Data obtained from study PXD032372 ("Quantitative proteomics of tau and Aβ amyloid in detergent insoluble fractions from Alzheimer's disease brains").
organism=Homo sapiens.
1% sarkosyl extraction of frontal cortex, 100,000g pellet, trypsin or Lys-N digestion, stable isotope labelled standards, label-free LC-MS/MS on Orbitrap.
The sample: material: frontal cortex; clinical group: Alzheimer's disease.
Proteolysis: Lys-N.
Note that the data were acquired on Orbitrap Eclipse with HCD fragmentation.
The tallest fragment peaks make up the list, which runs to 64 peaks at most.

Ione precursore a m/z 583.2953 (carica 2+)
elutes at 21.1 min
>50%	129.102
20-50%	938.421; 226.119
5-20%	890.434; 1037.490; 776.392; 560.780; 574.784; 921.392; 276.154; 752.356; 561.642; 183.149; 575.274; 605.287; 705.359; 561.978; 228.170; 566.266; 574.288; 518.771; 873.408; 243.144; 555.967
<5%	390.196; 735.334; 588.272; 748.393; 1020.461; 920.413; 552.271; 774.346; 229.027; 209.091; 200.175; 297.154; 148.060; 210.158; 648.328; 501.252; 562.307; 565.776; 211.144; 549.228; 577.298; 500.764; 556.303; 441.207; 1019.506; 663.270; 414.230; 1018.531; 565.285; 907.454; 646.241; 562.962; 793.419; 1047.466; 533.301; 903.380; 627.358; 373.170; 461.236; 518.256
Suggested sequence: KVGEFSGANKE [very high]
Modifications: none | Calculated monoisotopic mass: 1164.5775 Da | Precursor error: -1.2 ppm | Bond coverage: 10 of 10 | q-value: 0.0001 | Order taken from the database: none
Interpreted peaks: {"y1+": 148.060, "a2+": 200.175, "b2-H2O+": 210.158, "b2-NH3+": 211.144, "b2+": 228.170, "int. NK": 243.144, "y2+": 276.154, "y3-NH3+": 373.170, "y3+": 390.196, "b4+": 414.230, "y8++": 441.207, "y4+": 461.236, "b10-H2O++": 500.764, "b10-NH3++": 501.252, "y5+": 518.256, "p-H2O++": 574.288, "p-NH3++": 574.784, "y6+": 605.287, "b6+": 648.328, "b7+": 705.359, "y7-NH3+": 735.334, "a8+": 748.393, "y7+": 752.356, "b8+": 776.392, "b9-NH3+": 873.408, "b9+": 890.434, "y9-H2O+": 920.413, "y9-NH3+": 921.392, "y9+": 938.421, "b10+": 1018.531, "y10-NH3+": 1020.461, "y10+": 1037.490}